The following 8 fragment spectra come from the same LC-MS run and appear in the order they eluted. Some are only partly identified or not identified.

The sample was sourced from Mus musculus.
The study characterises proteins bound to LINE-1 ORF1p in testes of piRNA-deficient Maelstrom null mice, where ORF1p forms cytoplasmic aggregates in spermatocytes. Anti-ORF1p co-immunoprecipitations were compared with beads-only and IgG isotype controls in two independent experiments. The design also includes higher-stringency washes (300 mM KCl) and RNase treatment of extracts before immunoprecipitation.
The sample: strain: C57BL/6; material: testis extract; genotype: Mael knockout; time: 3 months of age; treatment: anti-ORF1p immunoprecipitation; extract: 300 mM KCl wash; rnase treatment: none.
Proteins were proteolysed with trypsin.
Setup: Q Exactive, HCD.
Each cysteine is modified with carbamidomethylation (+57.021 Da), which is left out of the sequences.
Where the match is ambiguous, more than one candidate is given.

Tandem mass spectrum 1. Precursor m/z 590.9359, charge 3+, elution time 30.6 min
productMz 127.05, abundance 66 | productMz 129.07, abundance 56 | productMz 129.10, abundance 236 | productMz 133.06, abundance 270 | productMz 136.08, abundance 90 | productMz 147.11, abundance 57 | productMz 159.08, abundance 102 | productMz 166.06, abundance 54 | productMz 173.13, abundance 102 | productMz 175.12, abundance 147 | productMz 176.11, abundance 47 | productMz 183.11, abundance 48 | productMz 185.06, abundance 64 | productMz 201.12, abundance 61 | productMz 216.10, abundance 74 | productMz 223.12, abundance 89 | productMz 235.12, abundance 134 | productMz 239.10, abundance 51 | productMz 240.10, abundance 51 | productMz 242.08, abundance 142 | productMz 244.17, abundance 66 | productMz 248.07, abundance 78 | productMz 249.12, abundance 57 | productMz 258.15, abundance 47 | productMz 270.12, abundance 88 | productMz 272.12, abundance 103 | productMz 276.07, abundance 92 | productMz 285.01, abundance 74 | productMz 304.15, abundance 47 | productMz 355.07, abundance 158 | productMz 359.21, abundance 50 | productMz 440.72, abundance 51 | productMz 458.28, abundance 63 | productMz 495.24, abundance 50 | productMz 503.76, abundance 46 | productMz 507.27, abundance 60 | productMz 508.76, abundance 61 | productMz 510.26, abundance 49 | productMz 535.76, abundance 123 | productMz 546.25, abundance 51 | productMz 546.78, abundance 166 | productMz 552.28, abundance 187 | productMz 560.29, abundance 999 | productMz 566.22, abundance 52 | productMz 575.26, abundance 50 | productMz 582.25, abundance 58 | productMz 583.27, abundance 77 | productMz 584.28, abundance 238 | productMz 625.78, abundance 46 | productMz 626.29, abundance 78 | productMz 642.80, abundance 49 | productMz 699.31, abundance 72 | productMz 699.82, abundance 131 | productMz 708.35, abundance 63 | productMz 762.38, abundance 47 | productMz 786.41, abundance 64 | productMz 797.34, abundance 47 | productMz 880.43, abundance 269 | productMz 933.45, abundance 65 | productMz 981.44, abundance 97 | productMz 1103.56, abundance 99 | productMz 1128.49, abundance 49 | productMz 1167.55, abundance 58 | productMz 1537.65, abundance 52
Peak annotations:
175.12: y1
359.21: y3
458.28: y4
786.41: y7
933.45: y8
535.76: y9++
1167.55: y10
584.28: y10++
276.07: b2
503.76: y9-CH4SO++
1103.56: y10-CH4SO
248.07: a2
Top hit: DCGASLPHM[+15.9949]AQEVSPR
Match confidence: 99%

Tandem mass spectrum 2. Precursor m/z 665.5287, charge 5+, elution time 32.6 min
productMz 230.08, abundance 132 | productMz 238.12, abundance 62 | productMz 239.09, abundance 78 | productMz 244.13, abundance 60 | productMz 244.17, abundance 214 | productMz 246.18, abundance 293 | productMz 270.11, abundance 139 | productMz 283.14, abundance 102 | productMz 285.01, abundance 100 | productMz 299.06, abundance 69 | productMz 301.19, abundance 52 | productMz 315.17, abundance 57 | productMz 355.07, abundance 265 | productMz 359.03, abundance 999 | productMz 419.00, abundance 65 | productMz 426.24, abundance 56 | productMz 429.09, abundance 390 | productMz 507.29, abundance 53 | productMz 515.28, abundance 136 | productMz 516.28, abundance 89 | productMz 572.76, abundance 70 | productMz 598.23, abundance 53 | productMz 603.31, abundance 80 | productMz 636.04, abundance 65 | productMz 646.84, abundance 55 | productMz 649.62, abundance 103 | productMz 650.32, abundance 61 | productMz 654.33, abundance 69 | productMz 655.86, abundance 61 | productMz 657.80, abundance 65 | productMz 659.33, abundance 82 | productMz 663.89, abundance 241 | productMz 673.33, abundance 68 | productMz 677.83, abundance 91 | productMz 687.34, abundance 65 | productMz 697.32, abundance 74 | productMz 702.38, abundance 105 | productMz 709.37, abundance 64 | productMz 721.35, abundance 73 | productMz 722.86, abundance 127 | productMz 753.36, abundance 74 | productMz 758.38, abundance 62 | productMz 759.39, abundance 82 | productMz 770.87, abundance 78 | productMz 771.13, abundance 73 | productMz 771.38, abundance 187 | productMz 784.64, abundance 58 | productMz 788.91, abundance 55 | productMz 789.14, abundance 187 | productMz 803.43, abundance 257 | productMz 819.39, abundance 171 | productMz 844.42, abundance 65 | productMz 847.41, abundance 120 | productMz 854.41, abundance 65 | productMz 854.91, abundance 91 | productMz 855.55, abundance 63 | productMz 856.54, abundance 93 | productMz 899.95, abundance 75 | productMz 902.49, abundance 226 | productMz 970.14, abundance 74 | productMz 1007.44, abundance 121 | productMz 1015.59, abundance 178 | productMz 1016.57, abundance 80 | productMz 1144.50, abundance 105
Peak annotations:
246.18: y2
515.28: y5
659.33: y7
847.41: y9
1007.44: y10
1144.50: y11
572.76: y11++
677.83: y13++
854.41: y17++
244.13: b3
315.17: b4
654.33: b12++
844.42: b16++
516.28: b10-H2O++
854.91: y17++ iso1
Top hit: ATAAEVLKHQEETAHAPGQPLHCSTGSPGDVK
Match confidence: 90%

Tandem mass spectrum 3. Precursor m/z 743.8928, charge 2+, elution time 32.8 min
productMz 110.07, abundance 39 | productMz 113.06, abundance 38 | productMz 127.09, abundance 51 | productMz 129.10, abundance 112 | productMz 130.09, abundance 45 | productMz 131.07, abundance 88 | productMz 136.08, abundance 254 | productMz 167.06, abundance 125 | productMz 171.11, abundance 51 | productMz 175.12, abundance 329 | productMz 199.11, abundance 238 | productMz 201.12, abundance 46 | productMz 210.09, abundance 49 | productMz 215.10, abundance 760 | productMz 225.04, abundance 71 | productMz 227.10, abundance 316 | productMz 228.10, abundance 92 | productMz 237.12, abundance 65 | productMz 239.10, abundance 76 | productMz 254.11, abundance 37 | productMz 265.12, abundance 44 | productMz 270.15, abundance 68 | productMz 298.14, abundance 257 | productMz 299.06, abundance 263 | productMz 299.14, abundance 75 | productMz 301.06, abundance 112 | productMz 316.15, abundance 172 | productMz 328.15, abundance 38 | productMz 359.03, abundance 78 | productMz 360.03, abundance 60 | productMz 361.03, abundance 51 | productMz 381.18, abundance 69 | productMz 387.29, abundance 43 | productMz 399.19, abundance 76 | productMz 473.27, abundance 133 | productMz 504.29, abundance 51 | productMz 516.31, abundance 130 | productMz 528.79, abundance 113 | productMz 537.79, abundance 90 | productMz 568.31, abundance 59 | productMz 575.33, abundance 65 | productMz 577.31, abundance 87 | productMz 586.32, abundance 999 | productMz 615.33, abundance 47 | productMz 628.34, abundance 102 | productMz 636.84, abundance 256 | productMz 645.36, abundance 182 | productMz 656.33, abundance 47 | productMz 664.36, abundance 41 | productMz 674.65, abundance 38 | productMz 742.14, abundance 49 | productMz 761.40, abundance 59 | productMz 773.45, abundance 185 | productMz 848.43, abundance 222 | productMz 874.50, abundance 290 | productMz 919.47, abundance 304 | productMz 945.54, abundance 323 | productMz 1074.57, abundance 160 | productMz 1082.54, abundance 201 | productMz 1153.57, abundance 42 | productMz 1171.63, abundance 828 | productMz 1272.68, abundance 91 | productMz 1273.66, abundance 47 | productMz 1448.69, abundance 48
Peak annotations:
175.12: y1
516.31: y4
645.36: y5
773.45: y6
874.50: y7
945.54: y8
473.27: y8++
1074.57: y9
537.79: y9++
1171.63: y10
586.32: y10++
1272.68: y11
636.84: y11++
215.10: b2
316.15: b3
628.34: y5-NH3
528.79: y9-H2O++
577.31: y10-H2O++
298.14: b3-H2O
171.11: int TP-CO
199.11: int TP
201.12: int VT
227.10: int PE
328.15: int TPE
399.19: int TPEA
656.33: int PEATKE
Top hit: DVTPEATKEVIER
Match confidence: 99%

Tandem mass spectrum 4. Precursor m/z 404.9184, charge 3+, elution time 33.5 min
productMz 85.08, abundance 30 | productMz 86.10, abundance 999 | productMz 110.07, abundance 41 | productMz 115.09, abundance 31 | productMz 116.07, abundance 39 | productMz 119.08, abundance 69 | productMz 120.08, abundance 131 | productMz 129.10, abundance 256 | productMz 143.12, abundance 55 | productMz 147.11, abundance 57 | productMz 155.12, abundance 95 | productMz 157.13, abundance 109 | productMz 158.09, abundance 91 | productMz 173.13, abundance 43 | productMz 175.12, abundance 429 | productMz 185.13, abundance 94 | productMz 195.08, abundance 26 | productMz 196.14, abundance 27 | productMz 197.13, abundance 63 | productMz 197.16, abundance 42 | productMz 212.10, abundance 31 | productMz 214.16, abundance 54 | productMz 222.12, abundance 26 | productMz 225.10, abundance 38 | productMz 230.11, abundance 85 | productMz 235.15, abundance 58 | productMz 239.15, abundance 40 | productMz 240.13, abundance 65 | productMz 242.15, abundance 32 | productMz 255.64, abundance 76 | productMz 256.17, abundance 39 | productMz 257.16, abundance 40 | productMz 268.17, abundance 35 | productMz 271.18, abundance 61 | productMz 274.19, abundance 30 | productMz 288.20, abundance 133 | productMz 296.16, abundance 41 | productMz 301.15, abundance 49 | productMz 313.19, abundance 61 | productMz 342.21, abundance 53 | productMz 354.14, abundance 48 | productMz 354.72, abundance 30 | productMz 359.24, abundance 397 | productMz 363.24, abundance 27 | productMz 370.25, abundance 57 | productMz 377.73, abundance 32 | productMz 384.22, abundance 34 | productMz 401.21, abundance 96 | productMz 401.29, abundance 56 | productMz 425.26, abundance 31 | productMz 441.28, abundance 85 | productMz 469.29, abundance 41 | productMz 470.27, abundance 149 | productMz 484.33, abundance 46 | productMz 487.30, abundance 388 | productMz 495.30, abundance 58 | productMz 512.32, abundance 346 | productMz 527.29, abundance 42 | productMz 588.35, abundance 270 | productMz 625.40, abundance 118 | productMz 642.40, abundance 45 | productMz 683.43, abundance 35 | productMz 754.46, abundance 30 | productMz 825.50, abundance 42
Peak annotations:
175.12: y1
288.20: y2
359.24: y3
487.30: y4
588.35: y5
257.16: b2
370.25: b3
441.28: b4
512.32: b5
625.40: b6
158.09: y1-NH3
271.18: y2-NH3
342.21: y3-NH3
469.29: y4-H2O
470.27: y4-NH3
683.43: y6-H2O
754.46: y7-H2O
377.73: y7-H2O++
825.50: y8-H2O
239.15: b2-H2O
240.13: b2-NH3
120.08: b2-H2O++
354.72: b7-H2O++
484.33: a5
157.13: int LA-CO
185.13: int LA
212.10: int TQ-H2O
214.16: int QL-CO
230.11: int TQ
242.15: int QL
256.17: int LAA
301.15: int TQA
313.19: int QLA
384.22: int QLAA
86.10: Imm-L/I
Top hit: KQLAALTQAIR
Match confidence: 99%

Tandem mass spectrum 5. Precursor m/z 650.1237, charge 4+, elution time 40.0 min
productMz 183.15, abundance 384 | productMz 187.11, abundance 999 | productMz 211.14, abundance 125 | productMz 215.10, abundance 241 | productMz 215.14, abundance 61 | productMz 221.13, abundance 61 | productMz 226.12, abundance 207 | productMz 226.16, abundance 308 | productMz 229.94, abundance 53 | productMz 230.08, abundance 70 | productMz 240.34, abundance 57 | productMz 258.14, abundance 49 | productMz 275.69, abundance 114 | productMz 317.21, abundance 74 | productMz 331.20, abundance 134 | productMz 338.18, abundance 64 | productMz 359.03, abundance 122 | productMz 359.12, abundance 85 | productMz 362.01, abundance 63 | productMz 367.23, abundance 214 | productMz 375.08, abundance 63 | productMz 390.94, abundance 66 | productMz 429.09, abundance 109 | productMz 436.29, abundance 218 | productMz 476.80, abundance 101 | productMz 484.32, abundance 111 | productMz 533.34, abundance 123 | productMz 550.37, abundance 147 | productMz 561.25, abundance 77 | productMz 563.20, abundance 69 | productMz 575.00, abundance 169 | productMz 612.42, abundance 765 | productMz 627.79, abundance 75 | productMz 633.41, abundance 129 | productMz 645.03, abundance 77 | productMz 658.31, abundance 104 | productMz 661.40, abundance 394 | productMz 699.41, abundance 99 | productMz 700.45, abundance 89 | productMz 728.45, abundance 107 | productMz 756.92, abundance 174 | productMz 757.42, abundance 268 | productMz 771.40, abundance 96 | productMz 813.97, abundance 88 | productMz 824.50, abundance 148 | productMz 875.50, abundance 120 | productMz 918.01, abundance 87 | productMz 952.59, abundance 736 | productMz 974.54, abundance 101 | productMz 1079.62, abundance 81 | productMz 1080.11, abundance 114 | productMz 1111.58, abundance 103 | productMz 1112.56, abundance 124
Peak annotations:
612.42: y5
952.59: y8
476.80: y8++
533.34: y9++
699.41: y13++
756.92: y14++
575.00: y16+++
974.54: y18++
1079.62: y20++
215.10: b2
875.50: b8
187.11: a2
183.15: int PL-CO
211.14: int PL
226.12: int PQ
226.16: int PK
436.29: int PKPL
661.40: int PKPLPQ
757.42: y14++ iso1
Top hit: DVPKPLPQPIDSSSALPKDPVLRK
Match confidence: 90%

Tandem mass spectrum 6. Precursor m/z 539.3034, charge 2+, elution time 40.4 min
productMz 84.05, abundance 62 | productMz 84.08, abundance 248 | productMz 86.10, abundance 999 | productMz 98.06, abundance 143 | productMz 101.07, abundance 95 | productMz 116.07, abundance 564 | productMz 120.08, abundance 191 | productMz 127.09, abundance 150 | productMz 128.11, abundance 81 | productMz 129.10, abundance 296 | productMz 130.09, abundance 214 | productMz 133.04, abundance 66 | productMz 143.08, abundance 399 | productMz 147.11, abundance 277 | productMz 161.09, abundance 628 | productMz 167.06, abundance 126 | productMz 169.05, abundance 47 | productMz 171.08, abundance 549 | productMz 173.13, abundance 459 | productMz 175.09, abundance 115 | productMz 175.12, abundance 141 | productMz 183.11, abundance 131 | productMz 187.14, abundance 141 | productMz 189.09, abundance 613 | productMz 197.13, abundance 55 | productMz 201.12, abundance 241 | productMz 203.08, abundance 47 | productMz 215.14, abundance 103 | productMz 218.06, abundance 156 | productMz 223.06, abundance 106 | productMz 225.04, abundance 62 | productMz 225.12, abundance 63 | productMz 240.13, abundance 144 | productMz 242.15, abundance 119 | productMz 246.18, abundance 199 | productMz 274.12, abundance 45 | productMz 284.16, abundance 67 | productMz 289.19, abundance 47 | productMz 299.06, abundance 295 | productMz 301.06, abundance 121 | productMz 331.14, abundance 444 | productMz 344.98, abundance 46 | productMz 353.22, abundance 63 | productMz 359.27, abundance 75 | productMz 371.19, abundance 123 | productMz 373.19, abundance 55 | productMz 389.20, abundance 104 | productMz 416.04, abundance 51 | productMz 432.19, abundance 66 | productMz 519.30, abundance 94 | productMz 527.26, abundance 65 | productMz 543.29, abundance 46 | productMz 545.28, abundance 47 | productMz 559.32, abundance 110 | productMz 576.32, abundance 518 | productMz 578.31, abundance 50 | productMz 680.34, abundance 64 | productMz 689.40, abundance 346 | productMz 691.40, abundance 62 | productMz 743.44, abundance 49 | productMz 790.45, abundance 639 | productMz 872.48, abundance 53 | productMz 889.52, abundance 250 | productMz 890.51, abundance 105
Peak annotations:
147.11: y1
246.18: y2
576.32: y5
689.40: y6
889.52: y8
189.09: b2
389.20: b4
129.10: y1-H2O
130.09: y1-NH3
171.08: b2-H2O
371.19: b4-H2O
161.09: a2
173.13: int SL-CO
183.11: int SL-H2O
201.12: int SL
331.14: int ACV
84.08: Imm-K-NH3
86.10: Imm-L/I
133.04: Imm-C(cam)
Top hit: TSSLLACVVK
Match confidence: 98%

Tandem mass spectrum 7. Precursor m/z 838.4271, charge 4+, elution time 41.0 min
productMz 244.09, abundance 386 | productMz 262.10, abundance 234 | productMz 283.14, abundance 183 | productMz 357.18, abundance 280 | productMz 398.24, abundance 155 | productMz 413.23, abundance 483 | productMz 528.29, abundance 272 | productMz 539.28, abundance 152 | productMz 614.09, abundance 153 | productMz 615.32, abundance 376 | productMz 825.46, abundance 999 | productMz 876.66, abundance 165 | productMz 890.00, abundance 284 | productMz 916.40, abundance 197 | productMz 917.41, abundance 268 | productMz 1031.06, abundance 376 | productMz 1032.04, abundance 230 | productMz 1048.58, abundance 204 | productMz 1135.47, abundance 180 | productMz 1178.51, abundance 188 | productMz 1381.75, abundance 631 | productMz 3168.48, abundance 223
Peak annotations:
528.29: y5
615.32: y6
825.46: y8
413.23: y8++
1381.75: y14
890.00: y18++
1031.06: y21++
262.10: b3
244.09: b3-H2O
357.18: b4-H2O
283.14: int PNA
398.24: int PATK
Top hit: SSSLPSASGDSSNLPNAPATKPSIASTPLSPQAGR
Match confidence: 60%

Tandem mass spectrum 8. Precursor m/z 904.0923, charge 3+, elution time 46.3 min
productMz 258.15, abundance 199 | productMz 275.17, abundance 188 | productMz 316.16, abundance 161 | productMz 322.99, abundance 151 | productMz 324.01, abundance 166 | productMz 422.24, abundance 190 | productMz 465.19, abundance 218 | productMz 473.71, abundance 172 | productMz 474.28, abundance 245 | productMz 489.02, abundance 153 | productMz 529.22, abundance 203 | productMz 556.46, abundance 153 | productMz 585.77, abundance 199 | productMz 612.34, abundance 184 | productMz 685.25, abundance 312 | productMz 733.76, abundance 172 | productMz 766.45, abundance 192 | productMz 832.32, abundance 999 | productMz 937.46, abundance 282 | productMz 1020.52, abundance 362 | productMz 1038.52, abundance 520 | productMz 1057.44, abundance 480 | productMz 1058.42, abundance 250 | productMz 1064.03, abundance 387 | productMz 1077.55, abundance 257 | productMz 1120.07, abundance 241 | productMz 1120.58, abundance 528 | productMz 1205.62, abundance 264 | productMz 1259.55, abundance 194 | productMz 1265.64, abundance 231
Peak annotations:
275.17: y2
422.24: y3
937.46: y8
1038.52: y9
1265.64: y11
685.25: b7
832.32: b8
465.19: b9++
1057.44: b10
529.22: b10++
585.77: b11++
258.15: y2-NH3
1020.52: y9-H2O
Top hit: GSNHSSDFPQLSSTNLTSNSNLFQK
Match confidence: 90%